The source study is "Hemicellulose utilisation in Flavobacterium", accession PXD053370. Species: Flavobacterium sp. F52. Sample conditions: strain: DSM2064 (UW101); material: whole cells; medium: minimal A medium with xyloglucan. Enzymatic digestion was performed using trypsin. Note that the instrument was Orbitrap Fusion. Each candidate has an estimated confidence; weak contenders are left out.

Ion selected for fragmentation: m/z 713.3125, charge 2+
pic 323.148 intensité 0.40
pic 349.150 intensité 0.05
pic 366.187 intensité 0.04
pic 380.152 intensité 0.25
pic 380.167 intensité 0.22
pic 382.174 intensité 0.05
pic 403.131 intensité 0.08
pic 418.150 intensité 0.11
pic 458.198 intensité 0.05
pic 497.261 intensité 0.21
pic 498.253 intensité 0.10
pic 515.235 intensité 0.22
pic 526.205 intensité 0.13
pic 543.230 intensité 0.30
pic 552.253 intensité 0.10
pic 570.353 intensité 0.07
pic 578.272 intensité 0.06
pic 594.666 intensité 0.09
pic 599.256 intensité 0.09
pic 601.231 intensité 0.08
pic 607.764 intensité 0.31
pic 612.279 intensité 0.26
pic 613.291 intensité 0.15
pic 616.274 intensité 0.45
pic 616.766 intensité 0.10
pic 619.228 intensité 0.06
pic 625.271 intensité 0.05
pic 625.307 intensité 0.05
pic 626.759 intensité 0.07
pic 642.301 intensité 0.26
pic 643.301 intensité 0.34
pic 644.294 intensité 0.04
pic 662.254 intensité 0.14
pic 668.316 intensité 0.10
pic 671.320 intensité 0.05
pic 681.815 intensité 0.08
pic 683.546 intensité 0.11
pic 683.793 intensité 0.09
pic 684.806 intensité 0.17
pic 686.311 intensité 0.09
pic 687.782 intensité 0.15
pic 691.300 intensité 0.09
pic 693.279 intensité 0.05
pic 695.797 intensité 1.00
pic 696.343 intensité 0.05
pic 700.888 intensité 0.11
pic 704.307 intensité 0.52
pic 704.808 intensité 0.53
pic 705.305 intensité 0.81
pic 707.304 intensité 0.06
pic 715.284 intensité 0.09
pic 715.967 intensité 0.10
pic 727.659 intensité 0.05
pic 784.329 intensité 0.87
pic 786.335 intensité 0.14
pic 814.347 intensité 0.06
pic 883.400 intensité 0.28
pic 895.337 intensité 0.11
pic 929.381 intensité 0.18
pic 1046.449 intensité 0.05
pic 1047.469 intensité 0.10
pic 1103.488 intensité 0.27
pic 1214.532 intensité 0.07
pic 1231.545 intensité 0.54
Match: GHQGYVGDDGQHR
Reliability: near certain
Other possibilities: none found
PTMs: none
Formula: C58H84N22O21
Calculated mass: 1424.6181 Da
Error: -5.4 ppm
Explained intensity: 61%
Backbone bonds with an ion: 8 of 12
From protein: 1,4-dihydroxy-2-naphthoyl-CoA synthase (menB, A0A444VYV8)
Position in protein: 84-96
Assignments: {"784.33": "y7", "705.31": "parent-NH3²⁺ M+1", "1231.55": "y11", "704.81": "parent-NH3²⁺", "704.31": "parent-H2O²⁺", "616.27": "y11²⁺", "323.15": "b3", "607.76": "y11-NH3²⁺", "543.23": "b5", "883.40": "y8", "1103.49": "y10", "612.28": "y5", "642.30": "b6", "380.17": "b4", "515.24": "a5", "497.26": "y4", "929.38": "b9", "684.81": "y12²⁺", "526.21": "b5-NH3", "552.25": "y10²⁺", "1214.53": "y11-NH3", "814.35": "b8", "349.15": "internal QGY", "1046.45": "y9", "625.27": "b6-NH3"}